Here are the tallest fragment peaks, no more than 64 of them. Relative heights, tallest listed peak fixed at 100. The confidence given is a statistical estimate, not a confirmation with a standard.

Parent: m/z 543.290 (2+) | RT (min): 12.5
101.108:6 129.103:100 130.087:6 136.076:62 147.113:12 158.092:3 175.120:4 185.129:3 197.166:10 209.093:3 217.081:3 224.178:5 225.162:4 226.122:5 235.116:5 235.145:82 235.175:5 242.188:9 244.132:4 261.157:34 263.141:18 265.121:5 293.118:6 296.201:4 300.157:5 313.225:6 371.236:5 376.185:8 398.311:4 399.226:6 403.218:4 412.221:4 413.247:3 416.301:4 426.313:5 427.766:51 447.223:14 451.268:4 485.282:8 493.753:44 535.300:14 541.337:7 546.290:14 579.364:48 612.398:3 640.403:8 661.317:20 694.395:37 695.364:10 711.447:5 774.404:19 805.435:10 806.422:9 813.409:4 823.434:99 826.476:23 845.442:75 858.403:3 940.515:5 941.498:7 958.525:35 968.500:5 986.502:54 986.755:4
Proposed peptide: VYEDYRLK
Confidence: 0.99
Modified residues: none
Chemical formula: C50H76N12O15
Calculated monoisotopic mass: 1084.5553 Da
Intensity explained: 53%
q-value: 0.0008
Species: Acididesulfobacillus acetoxydans
Precursor neutral mass: 1084.565 Da
Fragment matches:
immonium K	101.108
y1-H2O	129.103
y1-NH3	130.087
immonium Y	136.076
y1	147.113
a2	235.145
b2	263.141
y6-H2O++	403.218
y6++	412.221
y3	416.301
y7++	493.753
y4	579.364
y5	694.395
y6	823.434
y7	986.502
Apparently also in the isolation window: KLALDVADNK (2+, m/z 543.81): b2 242.188, y2 261.157, b3 313.225, y3 376.185, b4 426.313, y4 447.223, b5 541.337, y5 546.290, b6 640.403, y6 661.317, b7 711.447, y7 774.404, b8 826.476, y8 845.442, b9 940.515, y9 958.525

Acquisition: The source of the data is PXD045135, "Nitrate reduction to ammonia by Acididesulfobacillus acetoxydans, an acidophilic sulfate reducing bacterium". The sample was sourced from Acididesulfobacillus acetoxydans. The sample: strain: DSM 29876; material: cells; medium: anoxic basal medium with glycerol and yeast extract; time: mid-exponential phase; treatment: sulfate as electron acceptor (20 mM sulfate). Peptides were generated by digestion with trypsin. Fragmentation was carried out by HCD, with Orbitrap Exploris 480 as the instrument.